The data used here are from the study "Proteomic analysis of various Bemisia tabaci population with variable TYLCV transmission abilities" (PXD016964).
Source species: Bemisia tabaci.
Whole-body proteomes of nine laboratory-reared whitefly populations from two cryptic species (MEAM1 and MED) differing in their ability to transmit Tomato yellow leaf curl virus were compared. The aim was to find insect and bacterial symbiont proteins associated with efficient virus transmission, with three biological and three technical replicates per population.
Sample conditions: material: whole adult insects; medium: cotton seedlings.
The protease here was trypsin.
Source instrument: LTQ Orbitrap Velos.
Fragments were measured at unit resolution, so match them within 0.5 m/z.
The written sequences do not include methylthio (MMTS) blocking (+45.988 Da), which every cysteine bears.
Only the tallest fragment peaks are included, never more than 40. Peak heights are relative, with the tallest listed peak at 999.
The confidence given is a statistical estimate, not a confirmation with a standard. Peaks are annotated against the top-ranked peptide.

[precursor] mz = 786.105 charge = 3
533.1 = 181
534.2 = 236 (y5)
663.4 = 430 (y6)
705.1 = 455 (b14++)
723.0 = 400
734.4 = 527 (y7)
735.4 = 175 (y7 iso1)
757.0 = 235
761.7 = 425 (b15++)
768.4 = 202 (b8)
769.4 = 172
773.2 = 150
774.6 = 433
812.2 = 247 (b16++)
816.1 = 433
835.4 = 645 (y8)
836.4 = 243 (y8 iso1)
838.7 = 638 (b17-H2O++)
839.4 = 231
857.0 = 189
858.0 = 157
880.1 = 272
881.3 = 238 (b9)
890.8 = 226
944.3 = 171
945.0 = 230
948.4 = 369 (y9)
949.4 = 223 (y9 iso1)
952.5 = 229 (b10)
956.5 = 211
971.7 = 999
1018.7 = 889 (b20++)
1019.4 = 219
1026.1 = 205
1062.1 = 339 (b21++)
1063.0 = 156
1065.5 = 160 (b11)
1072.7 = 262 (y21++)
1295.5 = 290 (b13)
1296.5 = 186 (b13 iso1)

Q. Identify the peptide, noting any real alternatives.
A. {"VIGAINSLLALDDIITAENVSSK": "confident, 99%"}

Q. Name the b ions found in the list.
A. b8, b9, b10, b11, b13, b14, b15, b16, b20 and b21.